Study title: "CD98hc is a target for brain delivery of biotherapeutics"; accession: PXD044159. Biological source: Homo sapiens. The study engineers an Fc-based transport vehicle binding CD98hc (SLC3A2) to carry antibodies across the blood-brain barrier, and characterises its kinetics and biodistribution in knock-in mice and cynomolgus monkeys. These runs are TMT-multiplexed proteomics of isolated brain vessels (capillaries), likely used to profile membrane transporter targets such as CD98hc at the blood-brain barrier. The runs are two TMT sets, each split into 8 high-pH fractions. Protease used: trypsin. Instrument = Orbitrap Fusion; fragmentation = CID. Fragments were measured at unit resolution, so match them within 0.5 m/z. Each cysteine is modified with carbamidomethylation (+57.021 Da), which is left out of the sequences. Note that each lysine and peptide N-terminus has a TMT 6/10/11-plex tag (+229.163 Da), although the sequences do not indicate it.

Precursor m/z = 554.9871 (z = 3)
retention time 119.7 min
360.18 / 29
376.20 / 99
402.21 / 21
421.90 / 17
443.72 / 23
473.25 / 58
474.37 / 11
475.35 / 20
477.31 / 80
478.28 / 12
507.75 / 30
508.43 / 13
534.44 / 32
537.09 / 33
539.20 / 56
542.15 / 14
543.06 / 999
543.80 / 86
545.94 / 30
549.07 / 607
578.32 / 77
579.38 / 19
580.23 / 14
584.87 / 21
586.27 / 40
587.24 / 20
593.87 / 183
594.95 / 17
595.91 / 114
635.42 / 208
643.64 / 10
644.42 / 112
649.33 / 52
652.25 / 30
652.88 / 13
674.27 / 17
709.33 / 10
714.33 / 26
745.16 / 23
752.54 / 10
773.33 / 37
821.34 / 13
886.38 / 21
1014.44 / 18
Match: LWDELQATTK
Confidence: 0.99
Modified residues: only the fixed ones
Explained intensity: 77%
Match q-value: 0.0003
Protein match: Spectrin beta chain, erythrocytic (SPTB, P11277)
Organism: Homo sapiens
Order not shown by the fragments: L1-E4
Fragment matches:
- 376.20: y1+
- 443.72: b5++
- 477.31: y2+
- 478.28: y2+ iso1
- 507.75: b6++
- 543.06: b7++
- 549.07: p-H2O+++
- 578.32: y3+
- 579.38: y3+ iso1
- 584.87: b8-H2O++
- 593.87: b8++
- 635.42: b9-H2O++
- 644.42: b9++ or b3+
- 649.33: y4+
- 773.33: b4+
- 886.38: b5+
- 1014.44: b6+